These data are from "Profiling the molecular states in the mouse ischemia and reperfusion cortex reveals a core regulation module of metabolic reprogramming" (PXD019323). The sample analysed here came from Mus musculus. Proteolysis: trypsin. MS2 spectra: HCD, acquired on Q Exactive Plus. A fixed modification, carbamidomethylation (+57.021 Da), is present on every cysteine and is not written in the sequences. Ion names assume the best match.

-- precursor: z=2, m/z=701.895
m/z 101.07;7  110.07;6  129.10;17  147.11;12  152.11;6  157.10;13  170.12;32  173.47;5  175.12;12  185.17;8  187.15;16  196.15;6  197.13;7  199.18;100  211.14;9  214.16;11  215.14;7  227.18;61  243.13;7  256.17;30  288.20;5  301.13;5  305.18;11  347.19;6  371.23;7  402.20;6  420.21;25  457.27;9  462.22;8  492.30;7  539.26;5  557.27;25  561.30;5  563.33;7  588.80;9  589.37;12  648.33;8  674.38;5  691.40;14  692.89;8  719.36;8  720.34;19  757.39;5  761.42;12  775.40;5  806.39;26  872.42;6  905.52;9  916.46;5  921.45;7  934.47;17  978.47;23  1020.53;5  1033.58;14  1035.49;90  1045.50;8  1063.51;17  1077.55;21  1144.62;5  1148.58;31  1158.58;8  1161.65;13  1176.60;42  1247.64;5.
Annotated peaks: 147.11 y1 | 347.19 y3 | 462.22 y4 | 561.30 y5 | 648.33 y6 | 719.36 y7 | 806.39 y8 | 1020.53 y9 | 1077.55 y10 | 1176.60 y11 | 588.80 y11^2+ | 227.18 b2 | 129.10 y1-18 | 1158.58 y11-18 | 199.18 a2 | 692.89 precursor-18^2+ | 371.23 internal VGK(+86.04)
Likeliest peptide: LLVGK(+86.04)SASVDAEK, probability 0.90
Mods: hydroxyisobutyrylation on K5
Formula: C61H107N15O22
Monoisotopic mass: 1401.7715 Da
Explained intensity: 37%
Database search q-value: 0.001
Measured neutral mass: 1401.775 Da